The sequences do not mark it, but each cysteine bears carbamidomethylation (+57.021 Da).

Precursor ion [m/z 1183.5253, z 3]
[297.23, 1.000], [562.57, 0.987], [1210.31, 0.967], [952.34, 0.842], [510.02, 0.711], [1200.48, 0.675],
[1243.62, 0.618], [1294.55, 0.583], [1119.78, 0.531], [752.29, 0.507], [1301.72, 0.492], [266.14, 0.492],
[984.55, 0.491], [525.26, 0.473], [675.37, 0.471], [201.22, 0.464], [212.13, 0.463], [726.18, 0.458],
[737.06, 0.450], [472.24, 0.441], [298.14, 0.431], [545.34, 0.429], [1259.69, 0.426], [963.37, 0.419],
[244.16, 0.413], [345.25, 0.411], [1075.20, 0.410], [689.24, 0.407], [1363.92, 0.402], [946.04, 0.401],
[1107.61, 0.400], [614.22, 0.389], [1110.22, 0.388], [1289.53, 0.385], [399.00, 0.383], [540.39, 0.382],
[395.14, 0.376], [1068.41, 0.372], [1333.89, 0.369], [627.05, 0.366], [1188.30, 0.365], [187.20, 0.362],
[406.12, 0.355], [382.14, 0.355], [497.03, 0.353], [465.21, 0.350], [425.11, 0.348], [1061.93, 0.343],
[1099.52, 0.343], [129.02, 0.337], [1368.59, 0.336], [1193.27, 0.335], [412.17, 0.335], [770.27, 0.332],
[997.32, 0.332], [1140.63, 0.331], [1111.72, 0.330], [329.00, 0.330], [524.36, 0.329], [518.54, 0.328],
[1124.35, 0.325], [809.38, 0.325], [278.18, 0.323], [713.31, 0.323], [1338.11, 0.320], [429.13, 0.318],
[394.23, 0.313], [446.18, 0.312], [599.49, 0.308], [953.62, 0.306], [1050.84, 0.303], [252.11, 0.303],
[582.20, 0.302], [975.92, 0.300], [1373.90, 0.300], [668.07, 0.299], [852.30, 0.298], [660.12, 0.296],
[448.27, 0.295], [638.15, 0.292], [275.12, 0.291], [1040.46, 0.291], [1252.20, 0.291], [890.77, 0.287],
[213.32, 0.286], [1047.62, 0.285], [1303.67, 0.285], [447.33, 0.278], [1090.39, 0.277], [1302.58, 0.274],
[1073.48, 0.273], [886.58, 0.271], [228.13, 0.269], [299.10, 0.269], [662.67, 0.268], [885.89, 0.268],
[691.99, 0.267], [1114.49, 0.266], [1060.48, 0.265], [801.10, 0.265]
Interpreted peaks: {"y(9)": 952.34, "y(10)": 1099.52, "y(11)": 1200.48, "y(12)": 1301.72, "y(19) 2+": 1061.93, "y(20) 2+": 1119.78, "y(25) 2+": 1363.92, "b(2)": 228.13, "b(3)": 395.14, "b(4)": 510.02, "b(6)": 752.29, "b(19) 2+": 1060.48, "b(20) 2+": 1124.35, "y(6)-NH3": 660.12, "b(5)-H3PO4": 525.26, "b(17)-H3PO4 2+": 886.58, "a(8)": 852.30, "y(16) 2+ or y(24) 3+": 890.77, "y(12) isotope": 1302.58}
Best match: NIS(+79.97)DLEAGTDTNDIDNTIHQTTFTSSDGTTQR
ID confidence: 65%
Other possibilities: NISDLEAGT(+79.97)DTNDIDNTIHQTTFTSSDGTTQR, probability 10%; NISDLEAGTDT(+79.97)NDIDNTIHQTTFTSSDGTTQR, probability 10%
Source protein: Probable ATP-dependent permease (ADP1, P25371)
Location: 657-688
Precursor neutral mass: 3547.554 Da

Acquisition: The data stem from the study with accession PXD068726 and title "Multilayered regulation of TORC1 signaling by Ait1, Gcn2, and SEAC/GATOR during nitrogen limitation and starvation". Organism of origin: Saccharomyces cerevisiae. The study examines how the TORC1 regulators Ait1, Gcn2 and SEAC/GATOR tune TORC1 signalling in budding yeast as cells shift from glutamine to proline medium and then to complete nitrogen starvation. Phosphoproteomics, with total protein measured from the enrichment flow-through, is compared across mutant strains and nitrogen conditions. Proteins were cut into peptides with trypsin. Mass spectrometer: Orbitrap Fusion Lumos. Fragment m/z values are accurate only to about 0.5.